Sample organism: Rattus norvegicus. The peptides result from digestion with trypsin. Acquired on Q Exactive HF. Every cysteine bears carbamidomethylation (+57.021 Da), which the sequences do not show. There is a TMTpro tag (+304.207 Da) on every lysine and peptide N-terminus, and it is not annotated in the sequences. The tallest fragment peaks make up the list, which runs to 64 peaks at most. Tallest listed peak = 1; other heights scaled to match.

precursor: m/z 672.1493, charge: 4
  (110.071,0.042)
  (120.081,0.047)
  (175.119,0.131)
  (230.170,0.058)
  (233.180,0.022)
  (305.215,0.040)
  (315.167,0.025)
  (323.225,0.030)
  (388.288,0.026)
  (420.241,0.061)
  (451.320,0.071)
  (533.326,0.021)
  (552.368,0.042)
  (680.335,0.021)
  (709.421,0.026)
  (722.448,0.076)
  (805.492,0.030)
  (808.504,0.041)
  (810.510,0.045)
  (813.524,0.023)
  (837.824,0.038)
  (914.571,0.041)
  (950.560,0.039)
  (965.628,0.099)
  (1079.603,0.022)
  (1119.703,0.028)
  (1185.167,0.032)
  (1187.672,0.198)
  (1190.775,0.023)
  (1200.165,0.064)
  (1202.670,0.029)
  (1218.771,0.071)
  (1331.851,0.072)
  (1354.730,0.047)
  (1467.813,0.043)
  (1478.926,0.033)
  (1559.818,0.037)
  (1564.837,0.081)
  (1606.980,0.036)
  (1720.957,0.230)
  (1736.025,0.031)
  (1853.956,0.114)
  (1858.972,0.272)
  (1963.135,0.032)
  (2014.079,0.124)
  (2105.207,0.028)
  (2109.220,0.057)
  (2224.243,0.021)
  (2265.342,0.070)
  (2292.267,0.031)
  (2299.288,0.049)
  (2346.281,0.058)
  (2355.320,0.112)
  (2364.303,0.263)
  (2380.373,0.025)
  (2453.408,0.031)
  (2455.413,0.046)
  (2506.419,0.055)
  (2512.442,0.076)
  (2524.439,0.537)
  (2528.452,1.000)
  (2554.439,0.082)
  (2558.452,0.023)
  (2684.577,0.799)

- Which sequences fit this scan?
  1. DLKPGVLFQELDKDR | 0.99

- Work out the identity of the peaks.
  y12: 1720.957
y1: 175.119
b3: 965.628
y3: 722.448
b7: 1331.851
b6: 1218.771
b1: 420.241
y8: 1354.730
imm(F): 120.081
y9: 1467.813
whole tag: 305.215
y5: 950.560
b14 3+: 837.824
b9: 1606.980
b8: 1478.926
b10: 1736.025
b5: 1119.703
a6: 1190.775
y6: 1079.603
b2: 533.326

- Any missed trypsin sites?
  1 altogether: after K13.

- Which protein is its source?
  Ubiquitin-protein ligase E3B (Ube3b, A6J202), residues 622 to 636; it is shared, with other genes numbering 1.

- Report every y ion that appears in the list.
  y1, y3, y5, y6, y8, y9 and y12.